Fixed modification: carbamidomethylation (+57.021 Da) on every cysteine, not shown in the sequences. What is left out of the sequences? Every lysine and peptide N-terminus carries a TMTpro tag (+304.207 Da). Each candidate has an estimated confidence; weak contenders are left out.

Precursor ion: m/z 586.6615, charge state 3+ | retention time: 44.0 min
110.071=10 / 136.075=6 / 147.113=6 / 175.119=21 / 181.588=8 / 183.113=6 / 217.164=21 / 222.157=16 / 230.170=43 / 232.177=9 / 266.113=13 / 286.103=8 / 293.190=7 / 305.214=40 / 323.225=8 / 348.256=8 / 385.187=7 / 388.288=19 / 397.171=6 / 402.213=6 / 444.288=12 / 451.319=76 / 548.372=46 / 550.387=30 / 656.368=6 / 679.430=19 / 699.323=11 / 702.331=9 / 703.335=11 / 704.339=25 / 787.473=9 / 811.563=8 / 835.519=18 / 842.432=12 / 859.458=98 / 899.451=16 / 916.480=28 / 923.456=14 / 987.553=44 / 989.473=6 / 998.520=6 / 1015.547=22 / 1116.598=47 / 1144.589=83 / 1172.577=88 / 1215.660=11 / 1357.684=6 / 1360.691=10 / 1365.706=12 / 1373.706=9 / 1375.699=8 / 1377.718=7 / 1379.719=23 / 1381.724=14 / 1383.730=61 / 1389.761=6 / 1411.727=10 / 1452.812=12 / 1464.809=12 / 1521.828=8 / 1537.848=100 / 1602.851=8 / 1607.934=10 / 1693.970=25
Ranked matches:
* RM(+15.99)EADGVEVK (90%)
Modified residues: oxidation on M2
Elemental formula: C62[13C]14H130N16[15N]4O24S
Calculated mass: 1756.9639 Da
Share of listed intensity explained: 31%
Cleavages seen: 4 of 9
Source protein: Protein Red (Ik, Q9Z1M8)
Location: 544-553
Organism: Mus musculus
Fragment assignments:
451.319	y1 +K
550.387	y2 +V
679.430	y3 +E
835.519	y5 +GV
923.456	b5
859.458	b5-CH4SO
916.480	b6-CH4SO
1015.547	b7-CH4SO
1144.589	b8-CH4SO
305.214	cleaved tag

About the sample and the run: Origin (species): Mus musculus. Sample details: material: chondrocytes; extract: total protein (unenriched); fraction: 07. For digestion, trypsin was used. Spectra were acquired on Orbitrap Fusion Lumos.